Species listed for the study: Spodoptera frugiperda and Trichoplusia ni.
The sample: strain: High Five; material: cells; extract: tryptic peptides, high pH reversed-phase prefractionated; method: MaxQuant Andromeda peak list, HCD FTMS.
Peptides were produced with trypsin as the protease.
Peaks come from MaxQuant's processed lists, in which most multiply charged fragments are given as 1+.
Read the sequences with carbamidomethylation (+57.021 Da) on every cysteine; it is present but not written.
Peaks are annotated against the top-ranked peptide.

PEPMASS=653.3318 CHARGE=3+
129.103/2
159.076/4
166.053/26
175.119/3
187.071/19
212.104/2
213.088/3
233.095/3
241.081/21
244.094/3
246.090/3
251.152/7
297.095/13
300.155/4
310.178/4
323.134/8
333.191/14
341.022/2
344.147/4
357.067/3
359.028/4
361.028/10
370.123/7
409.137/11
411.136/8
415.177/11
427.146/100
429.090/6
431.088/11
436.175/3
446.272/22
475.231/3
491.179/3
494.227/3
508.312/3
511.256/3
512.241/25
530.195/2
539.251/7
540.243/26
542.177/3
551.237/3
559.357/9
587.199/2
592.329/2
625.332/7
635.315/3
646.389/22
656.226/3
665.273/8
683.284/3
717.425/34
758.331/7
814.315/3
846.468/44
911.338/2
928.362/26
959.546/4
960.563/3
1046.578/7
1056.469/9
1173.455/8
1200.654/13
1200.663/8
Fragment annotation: y(1) = 175.119; y(3) = 333.191; y(4) = 446.272; y(5) = 559.357; y(6) = 646.389; y(7) = 717.425; y(8) = 846.468; y(9) = 959.546; y(10) = 1046.578; y(12) = 1200.654; b(2) = 187.071; b(3) = 300.155; b(7) = 758.331; b(5)-H2O = 539.251; a(2) = 159.076
Candidate peptides:
#1 DAIEQSNPGSIEASLISAR - moderate
#2 DAIDQTNPGSIEASLISAR - very low
The fragments do not clearly separate these candidates.
Precursor neutral mass: 1956.974 Da